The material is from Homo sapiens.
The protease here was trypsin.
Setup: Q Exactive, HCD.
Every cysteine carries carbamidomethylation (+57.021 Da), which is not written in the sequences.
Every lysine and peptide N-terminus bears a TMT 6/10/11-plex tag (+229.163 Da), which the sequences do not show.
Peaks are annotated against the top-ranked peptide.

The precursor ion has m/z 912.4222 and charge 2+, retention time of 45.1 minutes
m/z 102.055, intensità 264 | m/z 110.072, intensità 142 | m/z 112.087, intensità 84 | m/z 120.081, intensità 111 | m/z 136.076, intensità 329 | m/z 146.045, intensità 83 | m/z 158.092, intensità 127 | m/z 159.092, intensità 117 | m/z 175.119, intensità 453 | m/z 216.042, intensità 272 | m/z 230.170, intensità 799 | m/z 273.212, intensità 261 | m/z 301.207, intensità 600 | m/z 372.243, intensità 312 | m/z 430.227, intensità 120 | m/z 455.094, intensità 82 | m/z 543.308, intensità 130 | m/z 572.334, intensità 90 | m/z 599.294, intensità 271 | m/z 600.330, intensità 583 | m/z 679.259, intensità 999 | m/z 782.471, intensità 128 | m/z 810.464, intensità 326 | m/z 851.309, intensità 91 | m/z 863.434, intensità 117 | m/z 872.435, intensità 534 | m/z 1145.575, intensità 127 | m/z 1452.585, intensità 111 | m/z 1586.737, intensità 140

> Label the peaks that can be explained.
y1 +R (175.119), y5 (679.259), y7 +GD (851.309), y14 (1452.585), b1 +A (301.207), b2 +A (372.243), b5 +GGG (543.308), b6 +G (600.330), b8 +PL (810.464), b11 +YGD (1145.575), y1-NH3 (158.092), a1 (273.212), a6 (572.334), a8 (782.471), parent-H3PO4++ (863.434), immonium R-NH3 (112.087), immonium F (120.081), immonium Y (136.076), immonium Y(ph) (216.042), intact tag (230.170)

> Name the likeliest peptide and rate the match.
* AAGGGGPLYGDGY(ph)GFR [very high, 99%]

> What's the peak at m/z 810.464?
The peak at m/z 810.464 belongs to b8, i.e. the first 8 residues (AAGGGGPL), charge 1+.

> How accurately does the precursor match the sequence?
Using the theoretical m/z of 912.4194, one obtains an error of +3.1 ppm.